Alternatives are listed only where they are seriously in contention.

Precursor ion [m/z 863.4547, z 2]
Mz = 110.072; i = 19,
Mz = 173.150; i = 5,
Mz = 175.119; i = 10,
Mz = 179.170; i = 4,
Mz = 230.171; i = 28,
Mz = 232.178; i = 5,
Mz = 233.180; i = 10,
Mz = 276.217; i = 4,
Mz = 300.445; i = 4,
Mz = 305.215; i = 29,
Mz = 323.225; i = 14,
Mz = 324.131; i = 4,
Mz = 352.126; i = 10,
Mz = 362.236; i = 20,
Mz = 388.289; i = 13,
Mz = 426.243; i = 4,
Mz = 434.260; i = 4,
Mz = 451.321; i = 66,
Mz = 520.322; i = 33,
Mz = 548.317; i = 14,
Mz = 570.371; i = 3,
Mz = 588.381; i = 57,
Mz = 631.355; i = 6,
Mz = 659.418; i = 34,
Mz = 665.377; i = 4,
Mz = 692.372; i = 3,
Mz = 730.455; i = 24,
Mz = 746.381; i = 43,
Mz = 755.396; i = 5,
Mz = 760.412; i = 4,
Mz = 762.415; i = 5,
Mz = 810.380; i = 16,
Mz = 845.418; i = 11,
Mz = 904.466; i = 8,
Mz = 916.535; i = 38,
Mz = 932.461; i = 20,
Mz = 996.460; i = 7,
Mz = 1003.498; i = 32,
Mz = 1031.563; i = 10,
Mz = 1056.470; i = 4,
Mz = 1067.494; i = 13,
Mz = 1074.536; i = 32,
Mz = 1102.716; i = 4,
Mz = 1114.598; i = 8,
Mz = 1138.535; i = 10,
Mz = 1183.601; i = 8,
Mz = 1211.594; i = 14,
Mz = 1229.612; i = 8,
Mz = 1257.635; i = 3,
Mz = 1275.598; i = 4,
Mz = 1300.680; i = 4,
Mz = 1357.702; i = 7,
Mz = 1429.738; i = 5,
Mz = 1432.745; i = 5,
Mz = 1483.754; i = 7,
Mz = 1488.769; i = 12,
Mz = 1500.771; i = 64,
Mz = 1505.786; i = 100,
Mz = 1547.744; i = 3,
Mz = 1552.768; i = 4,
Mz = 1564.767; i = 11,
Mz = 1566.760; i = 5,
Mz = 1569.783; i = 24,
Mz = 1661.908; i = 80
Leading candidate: (tmtpro)-GWM(ox)DWAAHK(tmtpro)
Certainty: near certain
Modifications: a TMTpro tag on the N-terminus, oxidation on M3 and a TMTpro tag on K9 | Calculated mass: 1724.8954 Da | Precursor error: -0.3 ppm | Explained intensity: 52% | Cleavages seen: 8 of 8 | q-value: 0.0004 | Precursor neutral mass: 1724.895 Da
Peak labels:
110.072 imm. H
305.215 tag ion
362.236 b1+
451.321 y1+
520.322 a2+
548.317 b2+
570.371 y2-H2O+
588.381 y2+
631.355 b3-CH4SO+
659.418 y3+
730.455 y4+
746.381 b4-CH4SO+
810.380 b4+
916.535 y5+
932.461 b5-CH4SO+
996.460 b5+
1003.498 b6-CH4SO+
1031.563 y6+
1067.494 b6+
1074.536 b7-CH4SO+
1114.598 y7-CH4SO+
1138.535 b7+
1211.594 b8-CH4SO+
1275.598 b8+
1300.680 y8-CH4SO+

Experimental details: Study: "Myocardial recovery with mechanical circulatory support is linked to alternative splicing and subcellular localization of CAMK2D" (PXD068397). The origin of the sample is Homo sapiens. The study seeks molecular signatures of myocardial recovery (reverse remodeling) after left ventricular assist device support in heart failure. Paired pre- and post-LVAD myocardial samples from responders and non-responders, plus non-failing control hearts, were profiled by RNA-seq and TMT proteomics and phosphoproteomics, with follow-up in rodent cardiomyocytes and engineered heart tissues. enzyme=trypsin. Acquired on Q Exactive HF-X. These are deconvoluted peaks, so an ion of higher charge, the precursor included, can appear at its 1+ m/z.